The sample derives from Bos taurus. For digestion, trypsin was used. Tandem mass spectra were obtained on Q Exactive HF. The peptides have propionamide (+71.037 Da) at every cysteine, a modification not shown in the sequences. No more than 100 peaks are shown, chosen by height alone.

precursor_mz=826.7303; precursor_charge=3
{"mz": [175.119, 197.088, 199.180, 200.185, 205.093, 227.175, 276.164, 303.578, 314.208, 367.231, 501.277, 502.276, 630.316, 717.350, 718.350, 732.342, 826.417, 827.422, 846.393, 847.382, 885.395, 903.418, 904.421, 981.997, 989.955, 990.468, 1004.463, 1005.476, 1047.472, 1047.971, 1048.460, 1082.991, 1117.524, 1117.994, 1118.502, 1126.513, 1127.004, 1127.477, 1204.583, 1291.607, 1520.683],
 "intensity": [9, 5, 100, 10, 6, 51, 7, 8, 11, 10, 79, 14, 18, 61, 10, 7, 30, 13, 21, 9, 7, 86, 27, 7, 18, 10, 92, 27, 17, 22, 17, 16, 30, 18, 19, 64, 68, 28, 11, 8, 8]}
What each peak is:
y1 +R	175.119
y2 +T	276.164
y4 +PQ	501.277
y5 +E	630.316
y6 +S	717.350
y7 +E	846.393
y8 +G	903.418
y9 +T	1004.463
y11 +SL	1204.583
y12 +S	1291.607
y14 +DN	1520.683
y18++	989.955
y19++ +N(+0.98)	1047.472
y20++ +A	1082.991
y21++ +S	1126.513
b2 +II	227.175
b3 +S	314.208
y8-H2O	885.395
y21-NH3++	1117.994
b4-H2O	367.231
a2	199.180
a2 13C	200.185
y4 13C	502.276
y6 13C	718.350
y8 13C	904.421
y19++ 13C	1047.971
y21-NH3++ 13C	1118.502
Sequence: IISAN(+0.98)GCKVDNSSLTGESEPQTR
Est. probability: 98%
Mods: deamidation on N5 | Chemical formula: C100H168N30O41S | Calculated mass: 2477.1704 Da | Precursor mass error: -0.5 ppm | Share of listed intensity explained: 75% | Residues whose order the peaks leave open: G6-V9, D10-N11, S13-L14, P20-Q21